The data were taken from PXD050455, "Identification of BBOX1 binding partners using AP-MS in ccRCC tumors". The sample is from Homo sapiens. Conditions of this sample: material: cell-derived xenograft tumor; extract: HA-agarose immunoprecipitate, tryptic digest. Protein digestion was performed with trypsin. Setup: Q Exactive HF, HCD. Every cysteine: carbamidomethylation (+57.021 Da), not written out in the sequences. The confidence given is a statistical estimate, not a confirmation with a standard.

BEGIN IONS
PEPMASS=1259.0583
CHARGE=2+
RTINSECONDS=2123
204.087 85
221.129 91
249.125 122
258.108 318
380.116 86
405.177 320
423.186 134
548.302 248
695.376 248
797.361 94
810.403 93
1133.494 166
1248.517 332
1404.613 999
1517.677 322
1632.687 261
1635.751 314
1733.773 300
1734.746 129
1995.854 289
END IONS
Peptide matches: {"SSTFVDFTDIGVDYCDFSVQSK": 0.90}
Modifications: only the fixed ones | Formula: C111H161N25O40S | Theoretical neutral mass: 2516.1053 Da | Measured neutral mass: 2516.102 Da | Order taken from the database: S1-F4, D6-F7, T8-D9, G11-V12, Y14-C15, S18-K22
What each peak is: 221.129 internal-TF-CO; 249.125 internal-TF; 258.108 b3-H2O; 405.177 b4-H2O; 423.186 b4; 548.302 y5; 695.376 y6; 810.403 y7; 1133.494 y9; 1248.517 y10; 1404.613 y12; 1517.677 y13; 1733.773 y15; 1995.854 y17